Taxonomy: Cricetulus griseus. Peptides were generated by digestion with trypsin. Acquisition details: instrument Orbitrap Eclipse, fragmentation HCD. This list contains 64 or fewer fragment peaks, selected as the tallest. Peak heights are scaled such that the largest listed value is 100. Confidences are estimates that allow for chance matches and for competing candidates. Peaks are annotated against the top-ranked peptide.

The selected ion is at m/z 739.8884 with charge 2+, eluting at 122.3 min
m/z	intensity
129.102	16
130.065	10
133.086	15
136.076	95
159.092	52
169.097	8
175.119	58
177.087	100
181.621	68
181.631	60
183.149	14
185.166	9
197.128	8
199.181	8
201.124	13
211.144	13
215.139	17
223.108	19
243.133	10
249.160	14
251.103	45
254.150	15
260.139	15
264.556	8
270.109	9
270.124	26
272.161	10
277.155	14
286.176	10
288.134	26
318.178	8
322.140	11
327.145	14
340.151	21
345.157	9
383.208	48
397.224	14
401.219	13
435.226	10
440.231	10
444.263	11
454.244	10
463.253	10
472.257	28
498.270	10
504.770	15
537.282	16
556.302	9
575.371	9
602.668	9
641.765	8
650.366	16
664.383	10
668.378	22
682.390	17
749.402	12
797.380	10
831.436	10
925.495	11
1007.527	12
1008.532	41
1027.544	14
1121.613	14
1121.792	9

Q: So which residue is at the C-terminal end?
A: A = alanine.

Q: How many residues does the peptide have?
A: Residues: 13.

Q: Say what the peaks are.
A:
177.09,y(2) +SA
340.15,y(3) +Y
797.38,y(7)
1007.53,y(9) +PI
288.13,b(2) +WT
401.22,b(3) +L
472.26,b(4) +A
682.39,b(6) +PI
925.50,b(8) +WG
322.14,y(3)-H2O
435.23,y(4)-H2O
270.12,b(2)-H2O
383.21,b(3)-H2O
454.24,b(4)-H2O
664.38,b(6)-H2O
1008.53,b(9)-H2O
1121.61,b(10)-H2O
260.14,a(2)
444.26,a(4)
169.10,internal AP
183.15,internal PI-CO
197.13,internal TL-H2O
211.14,internal PI
215.14,internal TL
223.11,internal YS-CO
249.16,internal LY-CO
251.10,internal YS
254.15,internal GTL-H2O
272.16,internal GTL
277.16,internal LY
286.18,internal TLA
327.15,internal WGT-H2O
345.16,internal WGT
397.22,internal PIW
668.38,internal PIWGTL
136.08,immonium Y
159.09,immonium W

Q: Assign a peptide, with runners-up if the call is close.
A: WTLAPIWGTLYSA [very high, 99%]